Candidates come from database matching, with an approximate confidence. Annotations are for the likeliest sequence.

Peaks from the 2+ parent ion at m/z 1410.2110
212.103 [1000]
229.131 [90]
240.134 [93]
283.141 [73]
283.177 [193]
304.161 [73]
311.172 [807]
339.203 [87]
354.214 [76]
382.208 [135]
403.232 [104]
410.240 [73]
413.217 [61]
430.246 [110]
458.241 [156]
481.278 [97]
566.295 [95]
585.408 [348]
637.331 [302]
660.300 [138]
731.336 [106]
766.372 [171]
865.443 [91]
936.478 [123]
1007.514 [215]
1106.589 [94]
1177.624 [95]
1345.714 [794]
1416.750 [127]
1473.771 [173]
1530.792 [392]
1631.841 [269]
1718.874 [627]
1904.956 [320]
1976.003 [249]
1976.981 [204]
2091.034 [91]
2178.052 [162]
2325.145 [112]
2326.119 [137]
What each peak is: 212.103 int PN, 240.134 int APA, 283.141 int APN, 304.161 y2, 311.172 int PNV, 339.203 int PAAV, 382.208 int APNV, 403.232 y3, 410.240 int PAAVA, 458.241 int PNVF, 481.278 int PAAVAA, 566.295 y4, 637.331 y5, 660.300 int PNVFSD, 766.372 y6, 865.443 y7, 936.478 y8, 1007.514 y9, 1106.589 y10, 1177.624 y11, 1345.714 y13, 1416.750 y14, 1473.771 y15, 1530.792 y16, 1631.841 y17, 1718.874 y18, 1904.956 y19, 1976.003 y20, 2091.034 y21, 2178.052 y22
Proposed peptide: LAPNVFSDAWSTGGAPAAVAAVEAYVER (99%)
Calculated mass: 2818.3926 Da
Share of listed intensity explained: 83%
Observed mass: 2818.407 Da
Order not fixed by the main ion series: L1-F6, P16-A17, E27-R28

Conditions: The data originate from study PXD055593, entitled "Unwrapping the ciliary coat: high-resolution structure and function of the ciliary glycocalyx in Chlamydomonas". Species of origin: Chlamydomonas reinhardtii. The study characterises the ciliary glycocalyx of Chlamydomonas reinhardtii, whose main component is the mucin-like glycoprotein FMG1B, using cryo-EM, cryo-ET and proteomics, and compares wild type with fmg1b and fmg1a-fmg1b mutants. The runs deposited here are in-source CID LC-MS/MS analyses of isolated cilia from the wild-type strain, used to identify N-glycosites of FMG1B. Experimental condition: strain: M32; genotype: wild type; material: isolated cilia. The enzyme used for digestion was trypsin. Which instrument and fragmentation? Q Exactive HF and HCD.